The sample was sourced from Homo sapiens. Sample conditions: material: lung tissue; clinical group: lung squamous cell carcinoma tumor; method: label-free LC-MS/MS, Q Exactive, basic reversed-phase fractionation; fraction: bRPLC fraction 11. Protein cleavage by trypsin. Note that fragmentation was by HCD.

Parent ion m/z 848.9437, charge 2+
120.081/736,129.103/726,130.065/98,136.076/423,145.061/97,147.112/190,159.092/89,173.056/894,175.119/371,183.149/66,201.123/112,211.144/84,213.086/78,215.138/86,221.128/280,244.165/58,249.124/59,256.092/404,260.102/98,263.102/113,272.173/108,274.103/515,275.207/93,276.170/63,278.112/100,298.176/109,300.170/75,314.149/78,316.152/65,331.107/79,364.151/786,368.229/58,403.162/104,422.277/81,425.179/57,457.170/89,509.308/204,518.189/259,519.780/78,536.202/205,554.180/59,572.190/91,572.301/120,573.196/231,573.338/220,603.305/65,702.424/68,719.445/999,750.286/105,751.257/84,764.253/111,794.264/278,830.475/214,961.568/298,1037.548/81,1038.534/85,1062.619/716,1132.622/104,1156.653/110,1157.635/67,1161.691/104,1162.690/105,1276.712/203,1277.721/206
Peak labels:
120.081: Imm-F
129.103: y(1)-H2O+
145.061: a(1)+
147.112: y(1)+
173.056: b(1)+
183.149: int. PL-CO
201.123: int. VT
211.144: int. PL
215.138: int. TL
221.128: int. TF-CO
249.124: int. TF
256.092: b(2)-H2O+
263.102: int. FD
274.103: b(2)+
275.207: y(2)+
276.170: int. FK
298.176: int. PLS
316.152: int. DVT
364.151: int. TFD
403.162: b(3)-H2O+
422.277: y(3)+
509.308: y(4)+
518.189: b(4)-H2O+
536.202: b(4)+
573.338: int. PLSFK
702.424: y(6)-NH3+
719.445: y(6)+
830.475: y(7)-H2O+
961.568: y(8)+
1062.619: y(9)+
1161.691: y(10)+
1162.690: y(10)+ iso1
1276.712: y(11)+
1277.721: y(11)+ iso1
Peptide candidates:
1. (carb)-ETFDVTLEPLSFKK | confident
Chemical formula: C78H121N17O25; Monoisotopic mass: 1695.8720 Da; Precursor error: +0.5 ppm; From protein: Coagulation factor XIII A chain (F13A1, P00488); Location: 572-585; Organism: Homo sapiens; Observed mass: 1695.873 Da